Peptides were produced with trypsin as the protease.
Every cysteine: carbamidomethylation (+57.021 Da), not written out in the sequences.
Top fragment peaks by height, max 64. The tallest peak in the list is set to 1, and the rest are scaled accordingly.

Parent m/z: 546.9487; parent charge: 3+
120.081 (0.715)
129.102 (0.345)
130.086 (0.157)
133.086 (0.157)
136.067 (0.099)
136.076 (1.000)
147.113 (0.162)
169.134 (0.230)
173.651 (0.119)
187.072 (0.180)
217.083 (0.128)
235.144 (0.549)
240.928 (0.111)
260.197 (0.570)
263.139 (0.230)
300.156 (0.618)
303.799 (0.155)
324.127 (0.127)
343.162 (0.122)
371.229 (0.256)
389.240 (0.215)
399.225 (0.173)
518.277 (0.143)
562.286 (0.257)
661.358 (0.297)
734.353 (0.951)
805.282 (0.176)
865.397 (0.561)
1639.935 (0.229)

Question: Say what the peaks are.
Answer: 129.10 (y1-H2O) | 130.09 (y1-NH3) | 136.08 (imm. Y) | 147.11 (y1) | 187.07 (internal GE) | 217.08 (internal SE) | 235.14 (a2) | 260.20 (y2) | 263.14 (b2) | 300.16 (internal GEL) | 371.23 (y3-H2O) | 389.24 (y3) | 399.23 (internal VGEL) | 518.28 (y4) | 562.29 (b5) | 661.36 (b6) | 734.35 (y6) | 865.40 (y7)

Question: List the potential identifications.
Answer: YVGELVLMSEEELK
Match confidence: 0.99

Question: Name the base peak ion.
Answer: What appears at m/z 136.076 is imm. Y, namely the immonium ion of tyrosine.

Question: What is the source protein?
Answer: DNA-directed RNA polymerase subunit alpha (rpoA, P56001, Helicobacter pylori), residues 281 to 294.

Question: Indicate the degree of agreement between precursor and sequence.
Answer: The mass error is +1.2 ppm, as the calculated m/z is 546.9480.

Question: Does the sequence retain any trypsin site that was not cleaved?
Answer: No.